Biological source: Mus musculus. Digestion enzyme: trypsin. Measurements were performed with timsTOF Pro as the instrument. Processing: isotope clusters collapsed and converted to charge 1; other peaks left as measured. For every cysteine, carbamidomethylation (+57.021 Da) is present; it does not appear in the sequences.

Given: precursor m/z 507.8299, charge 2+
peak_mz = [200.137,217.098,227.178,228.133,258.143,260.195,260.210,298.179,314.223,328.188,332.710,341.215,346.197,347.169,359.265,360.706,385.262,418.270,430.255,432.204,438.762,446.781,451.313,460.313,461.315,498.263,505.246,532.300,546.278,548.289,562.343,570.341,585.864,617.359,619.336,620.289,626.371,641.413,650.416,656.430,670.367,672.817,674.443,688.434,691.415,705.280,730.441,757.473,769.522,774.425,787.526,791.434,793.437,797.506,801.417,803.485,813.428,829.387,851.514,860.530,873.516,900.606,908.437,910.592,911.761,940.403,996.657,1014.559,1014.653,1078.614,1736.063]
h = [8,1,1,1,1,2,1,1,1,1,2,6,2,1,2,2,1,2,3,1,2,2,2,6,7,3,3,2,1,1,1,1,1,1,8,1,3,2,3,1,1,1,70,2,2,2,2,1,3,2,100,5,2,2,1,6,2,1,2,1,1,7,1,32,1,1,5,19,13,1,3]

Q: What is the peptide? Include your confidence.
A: NLIK(hib)TVIK (90%)

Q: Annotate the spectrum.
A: y2 260.195, y3 359.265, y4 460.313, y5 674.443, y6 787.526, y7 900.606, b2 228.133, b3 341.215, y5-H2O 656.430, y6-H2O 769.522, y6-H2O++ 385.262, b7-NH3 851.514, a2 200.137, parent 1014.653

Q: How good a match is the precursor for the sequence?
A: Against the calculated m/z of 507.8315, the error is -3.2 ppm.